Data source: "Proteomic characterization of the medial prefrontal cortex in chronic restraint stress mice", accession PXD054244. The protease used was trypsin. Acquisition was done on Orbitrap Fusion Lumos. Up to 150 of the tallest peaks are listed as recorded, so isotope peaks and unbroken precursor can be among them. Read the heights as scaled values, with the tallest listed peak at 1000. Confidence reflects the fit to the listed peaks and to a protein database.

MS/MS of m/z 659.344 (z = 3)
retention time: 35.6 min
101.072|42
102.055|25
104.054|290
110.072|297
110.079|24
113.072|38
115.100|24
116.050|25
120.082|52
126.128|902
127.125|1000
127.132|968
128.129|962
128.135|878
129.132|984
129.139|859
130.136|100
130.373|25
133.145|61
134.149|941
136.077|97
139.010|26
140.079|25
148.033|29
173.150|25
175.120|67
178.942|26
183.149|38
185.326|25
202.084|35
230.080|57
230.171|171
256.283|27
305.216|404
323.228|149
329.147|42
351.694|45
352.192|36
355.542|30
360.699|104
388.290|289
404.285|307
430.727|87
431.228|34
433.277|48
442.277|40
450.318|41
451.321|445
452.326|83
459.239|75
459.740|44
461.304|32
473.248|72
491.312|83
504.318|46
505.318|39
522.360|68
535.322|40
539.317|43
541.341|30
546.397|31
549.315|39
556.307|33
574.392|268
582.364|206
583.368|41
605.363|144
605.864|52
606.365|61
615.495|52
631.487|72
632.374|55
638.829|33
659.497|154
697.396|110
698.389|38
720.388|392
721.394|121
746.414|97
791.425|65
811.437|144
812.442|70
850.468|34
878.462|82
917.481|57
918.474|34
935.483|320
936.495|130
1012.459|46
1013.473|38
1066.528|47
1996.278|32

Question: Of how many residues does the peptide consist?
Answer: A total of 13 residues.

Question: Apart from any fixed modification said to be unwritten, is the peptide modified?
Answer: Affirmative: a TMTpro tag on the N-terminus and a TMTpro tag on K13.

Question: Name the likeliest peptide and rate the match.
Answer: (+304.21)-VSNDASGMVNDMK(+304.21)
Reliability: 0.99

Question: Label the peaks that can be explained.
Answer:
* 451.32 = y1
* 582.36 = y2
* 697.40 = y3
* 811.44 = y4
* 404.29 = b1
* 491.31 = b2
* 605.36 = b3
* 720.39 = b4
* 791.43 = b5
* 878.46 = b6
* 935.48 = b7
* 1066.53 = b8
* 917.48 = b7-H2O
* 850.47 = a6
* 202.08 = int(SN)
* 230.08 = int(ND)
* 329.15 = int(VND)
* 104.05 = imm M
* 305.22 = tag ion
* 126.13 = tag reporter
* 127.13 = tag reporter
* 127.13 = tag reporter
* 128.13 = tag reporter
* 128.14 = tag reporter
* 129.13 = tag reporter
* 129.14 = tag reporter
* 130.14 = tag reporter
* 133.15 = tag reporter
* 134.15 = tag reporter
* 452.33 = y1 iso1
* 583.37 = y2 iso1
* 606.37 = b3 iso1
* 721.39 = b4 iso1
* 812.44 = y4 iso1
* 936.50 = b7 iso1

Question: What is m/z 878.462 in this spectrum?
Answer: The annotation at m/z 878.462 is b6, which stands for the first 6 residues (VSNDAS), charge 1+.